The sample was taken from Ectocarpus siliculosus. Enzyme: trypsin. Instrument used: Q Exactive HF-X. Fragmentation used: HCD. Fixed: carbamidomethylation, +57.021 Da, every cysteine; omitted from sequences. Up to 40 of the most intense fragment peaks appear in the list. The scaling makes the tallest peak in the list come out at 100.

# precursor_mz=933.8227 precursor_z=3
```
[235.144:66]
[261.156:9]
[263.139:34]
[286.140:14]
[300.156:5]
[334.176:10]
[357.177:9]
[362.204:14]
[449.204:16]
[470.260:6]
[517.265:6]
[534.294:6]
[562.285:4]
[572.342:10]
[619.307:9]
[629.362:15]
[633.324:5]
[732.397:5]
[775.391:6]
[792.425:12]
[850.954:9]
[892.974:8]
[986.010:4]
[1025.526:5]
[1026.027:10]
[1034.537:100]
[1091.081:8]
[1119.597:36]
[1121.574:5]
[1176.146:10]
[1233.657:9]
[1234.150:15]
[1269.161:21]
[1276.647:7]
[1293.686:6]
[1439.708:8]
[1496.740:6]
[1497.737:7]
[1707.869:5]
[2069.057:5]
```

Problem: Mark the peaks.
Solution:
* 235.144 = a(2)
* 261.156 = y(2)
* 263.139 = b(2)
* 286.140 = int(VAD)
* 300.156 = int(ADL)
* 334.176 = b(3)
* 357.177 = int(ADLG)
* 362.204 = y(3)
* 449.204 = b(4)
* 534.294 = a(5)
* 562.285 = b(5)
* 572.342 = y(5)
* 619.307 = b(6)
* 629.362 = y(6)
* 732.397 = b(7)
* 775.391 = int(PWTSFR)
* 792.425 = y(7)
* 892.974 = y(15)(2+)
* 986.010 = y(16)(2+)
* 1025.526 = y(17)-H2O(2+)
* 1026.027 = y(17)-NH3(2+)
* 1034.537 = y(17)(2+)
* 1091.081 = y(18)(2+)
* 1119.597 = y(19)(2+)
* 1233.657 = y(21)(2+)
* 1234.150 = y(21)(2+)+i
* 1269.161 = y(22)(2+)
* 1276.647 = y(11)-NH3
* 1293.686 = y(11)

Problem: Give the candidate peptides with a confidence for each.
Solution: YVADLGLPWTSFRPQYIYGPLTNK
P(correct): 0.99

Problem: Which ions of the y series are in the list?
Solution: y2, y3, y5, y6, y7, y11, y15, y16, y17, y18, y19, y21 and y22.

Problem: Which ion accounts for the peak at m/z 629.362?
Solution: Assignment for m/z 629.362: y(6), i.e. the last 6 residues (GPLTNK), charge 1+.

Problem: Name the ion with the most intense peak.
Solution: Assignment for m/z 1034.537: y(17)(2+), i.e. the last 17 residues (PWTSFRPQYIYGPLTNK), charge 2+.

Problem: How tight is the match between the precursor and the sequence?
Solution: Since the calculated m/z is 933.8217, the error works out to +1.1 ppm.